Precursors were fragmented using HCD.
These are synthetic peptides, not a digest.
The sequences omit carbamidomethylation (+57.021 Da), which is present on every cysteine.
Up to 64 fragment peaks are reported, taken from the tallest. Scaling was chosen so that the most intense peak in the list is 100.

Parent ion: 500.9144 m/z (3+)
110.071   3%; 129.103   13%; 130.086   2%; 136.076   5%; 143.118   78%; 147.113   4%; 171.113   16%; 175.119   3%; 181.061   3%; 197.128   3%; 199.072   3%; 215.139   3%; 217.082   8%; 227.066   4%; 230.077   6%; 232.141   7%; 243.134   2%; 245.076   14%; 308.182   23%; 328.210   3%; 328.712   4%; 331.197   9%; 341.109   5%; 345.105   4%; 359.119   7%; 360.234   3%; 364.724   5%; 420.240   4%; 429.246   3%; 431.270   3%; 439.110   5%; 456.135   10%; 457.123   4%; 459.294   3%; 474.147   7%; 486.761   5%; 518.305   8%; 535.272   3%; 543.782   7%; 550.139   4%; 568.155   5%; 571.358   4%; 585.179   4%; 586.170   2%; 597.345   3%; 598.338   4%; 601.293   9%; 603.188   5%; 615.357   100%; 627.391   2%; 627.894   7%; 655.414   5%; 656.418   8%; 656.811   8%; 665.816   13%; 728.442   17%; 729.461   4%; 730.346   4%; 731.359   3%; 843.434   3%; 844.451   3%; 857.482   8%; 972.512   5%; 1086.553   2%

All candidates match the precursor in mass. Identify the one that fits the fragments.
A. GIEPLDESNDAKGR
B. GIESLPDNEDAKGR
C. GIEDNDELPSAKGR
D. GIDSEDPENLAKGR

GIEDNDELPSAKGR, choice C. A count of matched b and y ions gives 7 for A, 7 for B, 18 for C and 6 for D.

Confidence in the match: 0.99
Identified fragments:
143.118: a2
171.113: b2
175.119: y1
215.139: internal IE-CO
217.082: internal ED-CO
227.066: internal ED-H2O
230.077: internal DN
232.141: y2
243.134: internal IE
245.076: internal ED
308.182: y6^2+
341.109: internal EDN-H2O
345.105: internal DND
359.119: internal EDN
360.234: y3
364.724: y7^2+
420.240: y8-H2O^2+
429.246: y8^2+
431.270: y4
474.147: internal EDND
486.761: y9^2+
518.305: y5
535.272: y10-NH3^2+
543.782: y10^2+
597.345: y6-H2O
601.293: y11^2+
615.357: y6
656.811: y12-H2O^2+
665.816: y12^2+
728.442: y7
857.482: y8
972.512: y9
1086.553: y10